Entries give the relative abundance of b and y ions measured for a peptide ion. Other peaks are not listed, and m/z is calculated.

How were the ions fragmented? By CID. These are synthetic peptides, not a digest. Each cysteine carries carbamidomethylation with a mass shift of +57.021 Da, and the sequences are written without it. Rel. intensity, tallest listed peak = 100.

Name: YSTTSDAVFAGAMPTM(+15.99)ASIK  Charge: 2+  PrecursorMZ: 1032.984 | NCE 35
347.229   2 y3, 418.266   3 y4, 511.754   1 y10²⁺
540.230   2 b5, 547.273   1 y11²⁺, 565.301   1 y5
655.257   6 b6, 726.294   4 b7, 763.402   83 y7
806.889   2 y16²⁺, 825.362   19 b8, 857.413   3 y17²⁺
894.442   56 y8, 907.937   6 y18²⁺, 951.453   3 y19²⁺
965.479   25 y9, 972.431   14 b9, 1022.501   85 y10
1043.468   5 b10, 1093.538   57 y11, 1100.490   7 b11
1171.527   19 b12, 1240.606   100 y12, 1302.567   26 b13
1339.675   19 y13, 1410.712   12 y14, 1500.667   1 b15
1525.739   4 y15, 1612.771   3 y16, 1647.703   4 b16
1718.740   7 b17, 1805.772   2 b18, 1918.856   3 b19

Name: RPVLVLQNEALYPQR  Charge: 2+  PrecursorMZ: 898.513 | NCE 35
400.230   17 y3, 460.787   6 b8²⁺, 466.314   3 b4
525.309   3 b9²⁺, 560.827   6 b10²⁺, 563.294   14 y4
565.382   9 b5, 617.369   6 b11²⁺, 665.859   3 y11²⁺
676.378   9 y5, 678.466   6 b6, 747.415   80 y6
806.525   11 b7, 820.462   6 y14²⁺, 876.457   51 y7
920.568   6 b8, 990.500   23 y8, 1049.610   51 b9
1118.559   11 y9, 1120.647   20 b10, 1231.643   31 y10
1233.731   34 b11, 1330.711   17 y11, 1396.795   100 b12
1443.795   9 y12, 1542.864   11 y13, 1621.906   26 b14
1639.917   51 y14

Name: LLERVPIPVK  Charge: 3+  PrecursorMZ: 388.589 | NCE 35
172.121   2 y3²⁺, 227.175   9 b2, 228.663   1 y4²⁺
256.663   1 b4²⁺, 277.189   12 y5²⁺, 306.197   9 b5²⁺
343.234   14 y3, 354.724   10 b6²⁺, 404.774   2 y7²⁺
411.266   9 b7²⁺, 469.295   100 y8²⁺, 525.837   33 y9²⁺
553.371   10 y5, 611.388   6 b5

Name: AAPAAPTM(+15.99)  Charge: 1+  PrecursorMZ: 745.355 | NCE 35
267.101   3 y2, 364.154   64 y3, 382.208   5 b5
435.191   13 y4, 479.261   1 b6, 580.309   5 b7
603.281   100 y6

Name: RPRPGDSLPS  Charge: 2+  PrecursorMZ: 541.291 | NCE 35
203.103   15 y2, 254.161   13 b2, 282.672   2 b5²⁺
340.185   100 b6²⁺, 383.701   19 b7²⁺, 410.262   6 b3
440.243   26 b8²⁺, 488.770   15 b9²⁺, 672.320   6 y7
679.363   3 b6, 828.421   13 y8, 879.480   4 b8
925.474   9 y9

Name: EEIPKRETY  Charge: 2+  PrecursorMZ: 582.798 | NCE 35
182.081   3 y1, 259.092   27 b2, 283.129   3 y2
348.687   2 y5²⁺, 372.177   5 b3, 397.214   56 y6²⁺
441.738   2 b7²⁺, 453.756   60 y7²⁺, 469.229   2 b4
492.261   29 b8²⁺, 518.277   20 y8²⁺, 568.273   9 y4
696.367   5 y5, 753.425   1 b6, 793.420   100 y6
882.468   2 b7, 906.504   6 y7, 983.516   6 b8

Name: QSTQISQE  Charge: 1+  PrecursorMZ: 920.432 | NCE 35
317.146   11 b3, 363.151   5 y3, 445.204   16 b4
476.235   24 y4, 558.288   95 b5, 604.294   19 y5
645.320   41 b6, 705.341   49 y6, 773.379   100 b7
792.373   11 y7

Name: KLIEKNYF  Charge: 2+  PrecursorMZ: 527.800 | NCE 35
166.086   7 y1, 242.186   12 b2, 242.660   5 b4²⁺
329.150   25 y2, 355.270   24 b3, 407.211   3 y6²⁺
443.193   5 y3, 445.261   73 b7²⁺, 463.753   1 y7²⁺
484.313   26 b4, 571.287   22 y4, 612.408   24 b5
700.330   38 y5, 726.451   10 b6, 813.414   100 y6
889.514   15 b7, 926.498   86 y7

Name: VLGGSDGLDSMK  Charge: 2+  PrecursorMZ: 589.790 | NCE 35
213.160   14 b2, 270.181   3 b3, 278.153   1 y2
327.203   2 b4, 365.185   3 y3, 383.176   2 y7²⁺
414.235   2 b5, 426.692   1 y8²⁺, 455.203   3 y9²⁺
480.212   4 y4, 483.713   9 y10²⁺, 529.262   3 b6
540.255   28 y11²⁺, 650.318   5 y6, 699.367   1 b8
765.345   5 y7, 814.394   3 b9, 852.377   6 y8
909.398   9 y9, 966.420   100 y10, 1032.467   3 b11
1079.504   2 y11

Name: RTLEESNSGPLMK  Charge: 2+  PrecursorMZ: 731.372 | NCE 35
258.156   8 b2, 278.153   28 y2, 358.682   3 b6²⁺
371.240   21 b3, 373.697   5 y7²⁺, 391.237   8 y3
417.213   15 y8²⁺, 459.220   5 b8²⁺, 481.734   10 y9²⁺
487.731   15 b9²⁺, 488.290   46 y4, 500.283   38 b4
536.257   36 b10²⁺, 545.312   67 y5, 546.255   18 y10²⁺
592.799   28 b11²⁺, 629.325   44 b5, 632.344   28 y6
653.321   10 y12²⁺, 658.319   21 b12²⁺, 716.357   36 b6
746.387   8 y7, 830.400   28 b7, 833.419   33 y8
917.432   41 b8, 962.461   23 y9, 974.454   82 b9
1071.506   5 b10, 1091.504   8 y10, 1184.591   100 b11
1204.588   5 y11, 1305.635   8 y12, 1315.631   59 b12

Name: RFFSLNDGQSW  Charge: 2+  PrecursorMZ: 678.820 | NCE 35
205.097   15 y1, 292.129   58 y2, 304.177   4 b2
420.188   3 y3, 440.719   2 b7²⁺, 451.245   22 b3
477.209   9 y4, 533.259   6 b9²⁺, 538.277   9 b4
576.775   56 b10²⁺, 592.236   17 y5, 651.361   46 b5
706.279   21 y6, 765.404   32 b6, 819.363   6 y7
880.431   19 b7, 906.395   13 y8, 937.453   8 b8
1053.464   5 y9, 1065.511   100 b9, 1152.543   56 b10